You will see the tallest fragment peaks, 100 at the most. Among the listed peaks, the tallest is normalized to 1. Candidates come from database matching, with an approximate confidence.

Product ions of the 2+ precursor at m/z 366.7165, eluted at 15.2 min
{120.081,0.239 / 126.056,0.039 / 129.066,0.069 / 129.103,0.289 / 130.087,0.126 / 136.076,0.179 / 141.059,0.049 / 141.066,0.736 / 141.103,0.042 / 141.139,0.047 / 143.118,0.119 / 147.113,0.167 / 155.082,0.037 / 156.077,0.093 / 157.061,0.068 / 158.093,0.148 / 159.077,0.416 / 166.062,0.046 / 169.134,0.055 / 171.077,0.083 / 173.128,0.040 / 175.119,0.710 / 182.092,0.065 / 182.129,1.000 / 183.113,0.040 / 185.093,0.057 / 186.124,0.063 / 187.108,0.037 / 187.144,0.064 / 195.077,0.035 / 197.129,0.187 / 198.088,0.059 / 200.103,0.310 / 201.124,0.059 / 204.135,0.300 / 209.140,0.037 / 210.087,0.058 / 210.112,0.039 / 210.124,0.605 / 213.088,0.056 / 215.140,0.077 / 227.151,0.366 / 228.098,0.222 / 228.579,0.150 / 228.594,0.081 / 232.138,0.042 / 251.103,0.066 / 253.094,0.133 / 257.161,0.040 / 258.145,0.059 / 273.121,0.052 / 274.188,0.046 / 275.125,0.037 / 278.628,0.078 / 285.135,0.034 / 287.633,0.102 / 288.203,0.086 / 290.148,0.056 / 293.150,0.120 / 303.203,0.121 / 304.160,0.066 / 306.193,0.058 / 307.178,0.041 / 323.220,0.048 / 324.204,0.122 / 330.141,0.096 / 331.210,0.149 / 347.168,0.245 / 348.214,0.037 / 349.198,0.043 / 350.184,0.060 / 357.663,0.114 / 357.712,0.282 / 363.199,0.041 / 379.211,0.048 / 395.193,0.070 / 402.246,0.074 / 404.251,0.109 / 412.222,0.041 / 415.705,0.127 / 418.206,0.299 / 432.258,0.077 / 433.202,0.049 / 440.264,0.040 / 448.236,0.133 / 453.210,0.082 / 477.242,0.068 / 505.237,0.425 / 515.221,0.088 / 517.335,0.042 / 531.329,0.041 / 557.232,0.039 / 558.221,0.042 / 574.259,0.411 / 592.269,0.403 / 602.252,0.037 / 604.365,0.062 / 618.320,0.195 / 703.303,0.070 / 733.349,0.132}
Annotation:
  147.11 y1
  204.14 y2
  303.20 y3
  404.25 y4
  517.34 y5
  604.37 y6
  129.10 y1-H2O
  130.09 y1-NH3
  186.12 y2-H2O
  187.11 y2-NH3
  198.09 b2-H2O
  412.22 b4-H2O
  357.71 p-H2O^2+
Best match: QSLTVGK
Confidence: 90%
Calculated monoisotopic mass: 731.4178 Da | Precursor error: +0.9 ppm | Explained intensity: 13% | Backbone bonds with an ion: 6 of 6 | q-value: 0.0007 | Protein's organism: Homo sapiens | Order taken from the database: none

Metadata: Taxon: Homo sapiens. Recorded for this sample: material: stress granule immunoprecipitate; genotype: FUS P525L; treatment: anti-GFP pull-down (GFP-G3BP1); stress: sodium arsenite 0.5 mM. The digest was prepared with trypsin. Instrument and fragmentation method: Orbitrap Exploris 480, HCD.